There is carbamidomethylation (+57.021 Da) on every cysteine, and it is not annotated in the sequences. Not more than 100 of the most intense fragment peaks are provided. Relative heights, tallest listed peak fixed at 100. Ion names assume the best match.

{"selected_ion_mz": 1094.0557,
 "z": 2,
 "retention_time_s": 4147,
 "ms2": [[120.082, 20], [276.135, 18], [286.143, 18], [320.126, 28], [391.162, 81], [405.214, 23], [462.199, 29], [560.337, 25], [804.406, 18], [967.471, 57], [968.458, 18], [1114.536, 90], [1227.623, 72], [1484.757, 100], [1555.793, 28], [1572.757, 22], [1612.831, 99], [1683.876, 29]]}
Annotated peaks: 1484.757 -> y13, 1612.831 -> y15, 1114.536 -> y9, 391.162 -> internal DGFA, 1227.623 -> y10, 967.471 -> y8, 1555.793 -> y14, 560.337 -> y5, 120.082 -> F immonium, 804.406 -> y7, 276.135 -> internal GFA
Call: IDGFAAGAGTVLFYEDQSVVK [very strong, 99%]
Modifications: none
Monoisotopic mass: 2186.0895 Da
Backbone bonds with an ion: 8 of 20
Organism: Brucella abortus
Precursor neutral mass: 2186.097 Da
Order not fixed by the main ion series: I1-A6, G9-V11, E15-D16, Q17-K21

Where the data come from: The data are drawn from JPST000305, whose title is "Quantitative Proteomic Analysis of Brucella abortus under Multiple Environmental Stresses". The sample is from Brucella abortus. Experimental condition: strain: 104-M; material: cells. Digestion was done with trypsin. The experiment used Q Exactive as its mass spectrometer.